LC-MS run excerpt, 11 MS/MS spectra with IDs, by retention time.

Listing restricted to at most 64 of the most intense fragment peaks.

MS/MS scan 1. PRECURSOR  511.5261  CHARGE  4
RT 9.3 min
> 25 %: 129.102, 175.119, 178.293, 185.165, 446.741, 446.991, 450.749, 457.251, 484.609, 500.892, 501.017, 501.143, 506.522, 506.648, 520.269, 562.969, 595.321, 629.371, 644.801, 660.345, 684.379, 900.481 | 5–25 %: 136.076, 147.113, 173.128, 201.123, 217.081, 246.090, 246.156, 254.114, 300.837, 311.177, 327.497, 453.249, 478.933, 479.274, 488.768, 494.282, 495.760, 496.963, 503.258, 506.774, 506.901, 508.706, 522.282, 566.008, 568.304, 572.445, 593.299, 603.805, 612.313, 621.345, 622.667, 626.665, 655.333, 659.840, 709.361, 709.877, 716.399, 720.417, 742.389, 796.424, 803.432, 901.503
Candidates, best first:
- VTDKVLTANSNPSSPSAAKR | 90%
Modified residues: none
Explained intensity: 21%
Backbone bonds with an ion: 6 of 19
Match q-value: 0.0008
Measured neutral mass: 2042.075 Da
Peak labels:
173.128	a2+
175.119	y1+
201.123	b2+
300.837	y9+++
450.749	y9++
506.774	b10-NH3++
612.313	b12-NH3++
629.371	y6+
655.333	b13-H2O++
716.399	y7+
742.389	y15-NH3++
803.432	y8+
900.481	y9+

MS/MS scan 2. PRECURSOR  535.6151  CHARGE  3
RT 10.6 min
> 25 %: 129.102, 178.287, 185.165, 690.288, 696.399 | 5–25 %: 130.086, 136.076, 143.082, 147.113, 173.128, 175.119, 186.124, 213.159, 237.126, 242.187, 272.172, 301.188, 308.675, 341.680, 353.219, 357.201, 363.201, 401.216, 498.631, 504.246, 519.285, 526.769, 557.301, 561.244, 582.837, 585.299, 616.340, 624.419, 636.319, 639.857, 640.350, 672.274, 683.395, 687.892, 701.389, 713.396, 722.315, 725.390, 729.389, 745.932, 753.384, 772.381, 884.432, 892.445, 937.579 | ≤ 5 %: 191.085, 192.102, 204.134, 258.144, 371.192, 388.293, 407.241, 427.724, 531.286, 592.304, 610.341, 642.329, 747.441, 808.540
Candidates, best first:
- YTEKLQEPPASSVR | 90%
Modified residues: none
Explained intensity: 16%
Backbone bonds with an ion: 4 of 13
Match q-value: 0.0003
Measured neutral mass: 1603.823 Da
Peak labels:
136.076	immonium Y
175.119	y1+
237.126	a2+
308.675	y6++
357.201	y7++
504.246	b4-H2O+
519.285	y5+
616.340	y6+
713.396	y7+
892.445	b7+
Likely co-fragmented peptide: LKGSGNLEAIHVIKK, charge 3, m/z 536.33; its peaks: y1+ 147.113, b2+ 242.187, y3+ 388.293, b6+ 557.301, y5+ 624.419, y7+ 808.540, y8+ 937.579

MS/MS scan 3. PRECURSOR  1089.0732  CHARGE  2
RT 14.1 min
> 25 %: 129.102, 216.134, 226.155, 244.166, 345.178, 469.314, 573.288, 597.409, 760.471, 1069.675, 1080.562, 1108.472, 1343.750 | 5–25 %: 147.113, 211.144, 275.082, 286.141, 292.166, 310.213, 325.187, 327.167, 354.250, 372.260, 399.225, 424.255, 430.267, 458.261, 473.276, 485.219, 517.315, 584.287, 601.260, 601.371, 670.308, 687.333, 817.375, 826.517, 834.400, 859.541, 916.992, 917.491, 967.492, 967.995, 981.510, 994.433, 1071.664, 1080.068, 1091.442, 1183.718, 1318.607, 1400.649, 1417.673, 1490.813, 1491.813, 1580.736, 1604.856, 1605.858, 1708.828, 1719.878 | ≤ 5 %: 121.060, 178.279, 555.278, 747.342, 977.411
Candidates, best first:
- SKELDNFC[Carbamidomethyl]NPIVYKPKPK | 99%
Modified residues: carbamidomethylation on C8
Explained intensity: 95%
Backbone bonds with an ion: 15 of 17
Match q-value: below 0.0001
Measured neutral mass: 2176.132 Da
Peak labels:
129.102	y1-H2O+
147.113	y1+
211.144	int PI
216.134	b2+
226.155	y2-H2O+
244.166	y2+
275.082	int C[Carbamidomethyl]N
292.166	int YK
310.213	int PIV
325.187	int NPI
327.167	b3-H2O+
345.178	b3+
354.250	y3-H2O+
372.260	y3+
424.255	int NPIV
430.267	a4+
458.261	b4+
469.314	y4+
473.276	int PIVY
485.219	int C[Carbamidomethyl]NPI
517.315	int YKPK
555.278	b5-H2O+
573.288	b5+
597.409	y5+
601.371	int PIVYK
670.308	b6-NH3+
687.333	b6+
760.471	y6+
817.375	b7-NH3+
834.400	b7+
859.541	y7+
916.992	y15++
917.491	y15++ iso1
967.492	b16++
967.995	b16++ iso1
977.411	b8-NH3+
981.510	y16++
994.433	b8+
1069.675	y9+
1080.068	prec-H2O++
1080.562	prec-NH3++
1091.442	b9-NH3+
1108.472	b9+
1183.718	y10+
1318.607	b11+
1343.750	y11+
1400.649	b12-NH3+
1417.673	b12+
1490.813	y12+
1491.813	y12+ iso1
1580.736	b13+
1604.856	y13+
1605.858	y13+ iso1
1708.828	b14+
1719.878	y14+

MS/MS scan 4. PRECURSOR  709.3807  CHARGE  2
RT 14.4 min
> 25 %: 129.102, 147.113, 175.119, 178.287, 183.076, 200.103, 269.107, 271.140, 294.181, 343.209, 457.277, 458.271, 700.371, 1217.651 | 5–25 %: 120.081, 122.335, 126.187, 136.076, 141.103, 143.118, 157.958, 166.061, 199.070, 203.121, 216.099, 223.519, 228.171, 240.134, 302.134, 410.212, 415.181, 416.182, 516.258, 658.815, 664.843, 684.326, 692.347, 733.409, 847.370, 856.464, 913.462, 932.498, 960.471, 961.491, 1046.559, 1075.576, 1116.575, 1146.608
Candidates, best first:
- SQRAELQFPVSR | 90%
Modified residues: none
Explained intensity: 24%
Backbone bonds with an ion: 5 of 11
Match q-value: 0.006
Measured neutral mass: 1416.747 Da
Peak labels:
120.081	immonium F
175.119	y1+
199.070	b2-NH3+
216.099	b2+
343.209	y3-H2O+
458.271	y4+
700.371	prec-H2O++
733.409	y6+
932.498	a8+
960.471	b8+
1046.559	y9+

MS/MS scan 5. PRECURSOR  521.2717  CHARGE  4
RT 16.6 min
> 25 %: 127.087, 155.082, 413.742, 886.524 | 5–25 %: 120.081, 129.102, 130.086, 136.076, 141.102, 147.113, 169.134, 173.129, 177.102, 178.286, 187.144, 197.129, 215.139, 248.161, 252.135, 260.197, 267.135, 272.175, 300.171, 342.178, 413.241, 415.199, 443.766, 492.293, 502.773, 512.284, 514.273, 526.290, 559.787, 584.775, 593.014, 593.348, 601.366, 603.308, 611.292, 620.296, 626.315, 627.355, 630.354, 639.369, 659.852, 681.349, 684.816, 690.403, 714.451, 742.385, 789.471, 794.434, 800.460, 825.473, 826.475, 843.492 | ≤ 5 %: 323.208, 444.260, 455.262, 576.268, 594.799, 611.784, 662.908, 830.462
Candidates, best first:
- EASHKQIMENAEINNIIK | 90%
Modified residues: none
Explained intensity: 25%
Backbone bonds with an ion: 7 of 17
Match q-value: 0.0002
Measured neutral mass: 2081.058 Da
Peak labels:
129.102	y1-H2O+
130.086	y1-NH3+
147.113	y1+
187.144	y3++
260.197	y2+
342.178	int INN
413.742	y7-NH3++
455.262	int INNI
584.775	b10++
601.366	y5+
611.292	b11-H2O++
611.784	b11-NH3++
620.296	b11++
684.816	b12++
714.451	y6+
826.475	y7-NH3+
843.492	y7+

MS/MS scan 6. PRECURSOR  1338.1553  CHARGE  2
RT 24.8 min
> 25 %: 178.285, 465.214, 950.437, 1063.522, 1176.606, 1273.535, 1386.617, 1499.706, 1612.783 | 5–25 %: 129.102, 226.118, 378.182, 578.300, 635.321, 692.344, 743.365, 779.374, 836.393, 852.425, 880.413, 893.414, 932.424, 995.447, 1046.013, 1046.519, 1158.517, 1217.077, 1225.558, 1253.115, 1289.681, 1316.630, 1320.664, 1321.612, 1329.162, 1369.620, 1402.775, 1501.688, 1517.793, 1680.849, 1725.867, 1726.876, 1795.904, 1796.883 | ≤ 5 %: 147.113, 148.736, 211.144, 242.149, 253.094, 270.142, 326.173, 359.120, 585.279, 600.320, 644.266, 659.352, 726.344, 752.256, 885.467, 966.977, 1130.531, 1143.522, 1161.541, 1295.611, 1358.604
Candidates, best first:
- LLQDDSAHDYDLIIIGGGSGGLSC[Carbamidomethyl]AK | 99%
Modified residues: carbamidomethylation on C24
Explained intensity: 78%
Backbone bonds with an ion: 19 of 25
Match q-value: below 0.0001
Measured neutral mass: 2674.296 Da
Peak labels:
129.102	y1-H2O+
147.113	y1+
242.149	int LQ
253.094	int HD
359.120	int QDD
378.182	y3+
465.214	y4+
578.300	y5+
635.321	y6+
692.344	y7+
743.365	b7+
779.374	y8+
836.393	y9+
852.425	a8+
880.413	b8+
893.414	y10+
932.424	y11-H2O+
950.437	y11+
966.977	y19++
995.447	b9+
1046.013	y21++
1046.519	y21++ iso1
1063.522	y12+
1158.517	b10+
1176.606	y13+
1273.535	b11+
1289.681	y14+
1329.162	prec-H2O++
1386.617	b12+
1402.775	y15+
1499.706	b13+
1517.793	y16+
1612.783	b14+
1680.849	y17+
1725.867	b15+
1726.876	b15+ iso1
1795.904	y18+

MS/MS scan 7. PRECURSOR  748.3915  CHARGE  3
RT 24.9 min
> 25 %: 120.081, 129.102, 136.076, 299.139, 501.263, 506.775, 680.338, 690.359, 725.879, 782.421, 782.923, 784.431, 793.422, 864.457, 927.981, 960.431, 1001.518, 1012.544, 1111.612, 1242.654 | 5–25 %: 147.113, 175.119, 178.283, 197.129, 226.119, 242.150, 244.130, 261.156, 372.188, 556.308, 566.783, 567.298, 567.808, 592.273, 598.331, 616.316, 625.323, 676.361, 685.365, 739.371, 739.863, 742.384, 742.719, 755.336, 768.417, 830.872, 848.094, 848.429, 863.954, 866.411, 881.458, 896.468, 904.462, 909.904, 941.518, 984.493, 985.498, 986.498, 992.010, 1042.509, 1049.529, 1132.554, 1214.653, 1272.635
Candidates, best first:
- VIRNDSVLDVMHAIYQQNK | 99%
Modified residues: none
Explained intensity: 71%
Backbone bonds with an ion: 13 of 18
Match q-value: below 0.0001
Measured neutral mass: 2242.153 Da
Peak labels:
129.102	y1-H2O+
136.076	immonium Y
147.113	y1+
244.130	y2-NH3+
261.156	y2+
372.188	y3-NH3+
501.263	y8++
506.775	b9++
556.308	b10++
566.783	y9++
598.331	b5+
616.316	y10++
680.338	y5+
685.365	b6+
690.359	b12++
725.879	b13++
742.384	prec-H2O+++
742.719	prec-NH3+++
782.421	b14++
782.923	b14++ iso1
784.431	b7+
793.422	y6+
863.954	b15++
864.457	y7+
927.981	b16++
984.493	y8-NH3+
985.498	y8-NH3+ iso1
992.010	b17++
1001.518	y8+
1012.544	b9+
1111.612	b10+
1132.554	y9+
1214.653	a11+
1242.654	b11+

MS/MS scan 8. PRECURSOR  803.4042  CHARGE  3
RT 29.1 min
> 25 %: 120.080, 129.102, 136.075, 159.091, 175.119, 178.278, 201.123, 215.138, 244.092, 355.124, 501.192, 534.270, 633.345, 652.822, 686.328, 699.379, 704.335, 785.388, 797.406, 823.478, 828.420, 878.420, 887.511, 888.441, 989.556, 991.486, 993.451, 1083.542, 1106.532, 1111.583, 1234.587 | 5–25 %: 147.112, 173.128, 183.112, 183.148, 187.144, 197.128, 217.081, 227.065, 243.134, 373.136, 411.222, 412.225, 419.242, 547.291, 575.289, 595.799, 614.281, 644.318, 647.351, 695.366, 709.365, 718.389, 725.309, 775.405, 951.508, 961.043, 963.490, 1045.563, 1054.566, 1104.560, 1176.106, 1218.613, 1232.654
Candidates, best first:
- ELPRHPPTFDNLYEYFITR | 90%
Modified residues: none
Explained intensity: 36%
Backbone bonds with an ion: 8 of 18
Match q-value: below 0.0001
Measured neutral mass: 2407.191 Da
Peak labels:
120.080	immonium F
136.075	immonium Y
175.119	y1+
215.138	a2+
243.134	b2+
595.799	b10++
633.345	b5+
644.318	b11-NH3++
652.822	b11++
699.379	y5+
709.365	b12++
797.406	prec-H2O+++
828.420	y6+
888.441	y14++
991.486	y7+
1083.542	y17++
1104.560	y8+
1218.613	y9+

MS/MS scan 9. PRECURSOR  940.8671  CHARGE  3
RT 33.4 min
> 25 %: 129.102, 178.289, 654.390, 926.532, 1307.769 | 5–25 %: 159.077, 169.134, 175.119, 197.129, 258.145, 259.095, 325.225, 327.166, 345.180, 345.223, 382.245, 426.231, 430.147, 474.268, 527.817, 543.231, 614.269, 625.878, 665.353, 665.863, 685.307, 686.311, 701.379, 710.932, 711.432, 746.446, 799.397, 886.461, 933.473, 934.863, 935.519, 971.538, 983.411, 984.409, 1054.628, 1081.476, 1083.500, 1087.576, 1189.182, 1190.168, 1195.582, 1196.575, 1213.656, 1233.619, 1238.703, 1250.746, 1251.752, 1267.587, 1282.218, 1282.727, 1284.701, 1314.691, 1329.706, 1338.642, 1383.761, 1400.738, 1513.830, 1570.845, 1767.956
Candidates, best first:
- SAVSVASLRSELEALGPVKPILEELGR | 99%
Modified residues: none
Explained intensity: 61%
Backbone bonds with an ion: 14 of 26
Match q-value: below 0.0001
Measured neutral mass: 2819.579 Da
Peak labels:
159.077	b2+
169.134	int PV-CO
175.119	y1+
197.129	int PV
258.145	b3+
259.095	int EE
325.225	int PVK
327.166	b4-H2O+
345.180	b4+
345.223	y3+
382.245	int GPVK
426.231	b5-H2O+
474.268	y4+
527.817	y9++
625.878	y11++
654.390	y12++
665.353	b13++
710.932	y13++
711.432	y13++ iso1
746.446	y14++
926.532	y8+
934.863	prec-H2O+++
1054.628	y9+
1087.576	b11+
1189.182	y22++
1250.746	y11+
1251.752	y11+ iso1
1282.218	y24++
1282.727	y24++ iso1
1307.769	y12+
1329.706	b13+
1400.738	b14+
1513.830	b15+
1570.845	b16+

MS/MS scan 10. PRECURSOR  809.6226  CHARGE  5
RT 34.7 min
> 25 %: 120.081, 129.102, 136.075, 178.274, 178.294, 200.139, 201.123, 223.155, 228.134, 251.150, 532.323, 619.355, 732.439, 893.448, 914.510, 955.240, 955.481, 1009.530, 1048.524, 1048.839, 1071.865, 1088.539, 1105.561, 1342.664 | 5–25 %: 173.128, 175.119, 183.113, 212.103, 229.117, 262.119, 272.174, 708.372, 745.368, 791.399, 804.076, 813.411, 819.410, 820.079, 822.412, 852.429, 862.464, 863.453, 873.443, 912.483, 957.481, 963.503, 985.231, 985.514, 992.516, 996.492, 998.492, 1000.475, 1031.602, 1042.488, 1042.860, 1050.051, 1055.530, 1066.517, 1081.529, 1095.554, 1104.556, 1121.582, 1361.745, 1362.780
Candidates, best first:
- NLGDVGEKETETEVLLLEHDVPHQPFSQAVLSFLPR | 90%
Modified residues: none
Explained intensity: 33%
Backbone bonds with an ion: 12 of 35
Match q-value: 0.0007
Measured neutral mass: 4043.077 Da
Peak labels:
120.081	immonium F
175.119	y1+
200.139	a2+
228.134	b2+
272.174	y2+
532.323	y4+
619.355	y5+
732.439	y6+
813.411	b8+
852.429	b23+++
862.464	y15++
912.483	b17-NH3++
985.514	b18++
1071.865	b29+++
1361.745	y12+
Likely co-fragmented peptide: HIYFITGETKDQVANSAFVER, charge 3, m/z 809.08; its peaks: b2+ 251.150, y6+ 708.372, y7+ 822.412, y8+ 893.448, y9+ 992.516

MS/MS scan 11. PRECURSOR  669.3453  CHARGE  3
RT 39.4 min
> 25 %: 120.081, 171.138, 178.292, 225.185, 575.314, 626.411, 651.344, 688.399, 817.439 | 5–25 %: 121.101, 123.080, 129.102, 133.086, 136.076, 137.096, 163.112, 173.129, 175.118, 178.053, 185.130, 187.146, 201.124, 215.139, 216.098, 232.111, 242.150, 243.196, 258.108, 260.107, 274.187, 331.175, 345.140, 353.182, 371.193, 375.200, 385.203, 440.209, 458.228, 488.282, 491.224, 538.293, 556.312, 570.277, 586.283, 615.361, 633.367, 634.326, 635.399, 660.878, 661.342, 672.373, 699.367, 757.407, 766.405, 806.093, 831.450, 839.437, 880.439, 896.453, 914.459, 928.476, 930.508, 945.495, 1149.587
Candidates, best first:
- SQELQISAGFQELSLAER | 99%
Modified residues: none
Explained intensity: 38%
Backbone bonds with an ion: 14 of 17
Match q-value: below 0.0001
Measured neutral mass: 2005.014 Da
Peak labels:
120.081	immonium F
175.118	y1+
216.098	b2+
345.140	b3+
353.182	int QEL-H2O
371.193	int QEL
375.200	y3+
440.209	b4-H2O+
458.228	b4+
488.282	y4+
575.314	y5+
586.283	b5+
688.399	y6+
699.367	b6+
817.439	y7+
831.450	y15++
896.453	b9-H2O+
914.459	b9+
928.476	y8-NH3+
945.495	y8+
1149.587	y10+

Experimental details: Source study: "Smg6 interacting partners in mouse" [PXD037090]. The sample was taken from Mus musculus. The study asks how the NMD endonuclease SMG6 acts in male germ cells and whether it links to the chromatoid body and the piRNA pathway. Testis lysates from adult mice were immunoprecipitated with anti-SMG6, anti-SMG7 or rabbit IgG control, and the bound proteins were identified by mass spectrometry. Adult mouse testis lysate in nondenaturing buffer; IP with anti-SMG6, anti-SMG7 or rabbit IgG on Dynabeads Protein G; washed; nanoLC (C18, 30 min gradient) Orbitrap MS with HCD data-dependent acquisition. Conditions of this sample: material: chromatoid body from testis; genotype: control (Smg6 floxed, Ngn3-Cre negative); extract: DDX4 immunoprecipitation (chromatoid body isolation). Digest: trypsin. Note that the data were acquired on LTQ Orbitrap Elite with HCD fragmentation.